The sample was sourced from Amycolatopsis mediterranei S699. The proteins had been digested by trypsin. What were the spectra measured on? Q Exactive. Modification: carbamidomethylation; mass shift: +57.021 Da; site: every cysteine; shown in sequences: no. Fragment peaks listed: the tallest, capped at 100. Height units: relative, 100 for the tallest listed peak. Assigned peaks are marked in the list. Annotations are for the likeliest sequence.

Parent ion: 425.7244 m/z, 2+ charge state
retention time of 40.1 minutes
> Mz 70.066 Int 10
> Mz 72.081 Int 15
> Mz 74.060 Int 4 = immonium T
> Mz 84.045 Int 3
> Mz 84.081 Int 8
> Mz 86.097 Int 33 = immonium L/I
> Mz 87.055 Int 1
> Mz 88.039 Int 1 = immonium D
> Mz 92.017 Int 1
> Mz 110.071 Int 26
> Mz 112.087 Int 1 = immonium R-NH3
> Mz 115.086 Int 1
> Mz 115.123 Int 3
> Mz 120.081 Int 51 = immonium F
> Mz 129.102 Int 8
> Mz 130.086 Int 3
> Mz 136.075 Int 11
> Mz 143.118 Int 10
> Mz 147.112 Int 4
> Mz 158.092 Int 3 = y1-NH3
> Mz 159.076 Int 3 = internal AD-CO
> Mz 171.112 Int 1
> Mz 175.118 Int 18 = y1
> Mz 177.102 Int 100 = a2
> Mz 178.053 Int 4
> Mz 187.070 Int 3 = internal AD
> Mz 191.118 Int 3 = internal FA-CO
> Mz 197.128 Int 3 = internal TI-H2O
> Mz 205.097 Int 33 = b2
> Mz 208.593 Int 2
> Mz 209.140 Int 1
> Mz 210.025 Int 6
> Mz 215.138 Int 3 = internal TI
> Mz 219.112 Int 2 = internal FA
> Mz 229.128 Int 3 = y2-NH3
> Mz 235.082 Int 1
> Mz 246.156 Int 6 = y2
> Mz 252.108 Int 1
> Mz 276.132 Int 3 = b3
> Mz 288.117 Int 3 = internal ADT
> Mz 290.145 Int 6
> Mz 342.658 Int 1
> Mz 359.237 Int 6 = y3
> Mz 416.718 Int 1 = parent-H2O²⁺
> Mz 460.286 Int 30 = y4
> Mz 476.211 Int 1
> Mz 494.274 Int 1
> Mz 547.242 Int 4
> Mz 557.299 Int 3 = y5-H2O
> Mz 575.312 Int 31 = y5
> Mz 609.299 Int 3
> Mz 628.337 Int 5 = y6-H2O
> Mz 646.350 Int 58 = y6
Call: GFADTIAR, probability 0.99
Mods: none | Elemental formula: C37H59N11O12 | Calculated monoisotopic mass: 849.4345 Da | Intensity explained: 75% | Bond coverage: 6 of 7 | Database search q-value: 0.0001 | Taxon: Amycolatopsis mediterranei | Precursor neutral mass: 849.434 Da | Residues the ladder does not order: G1-F2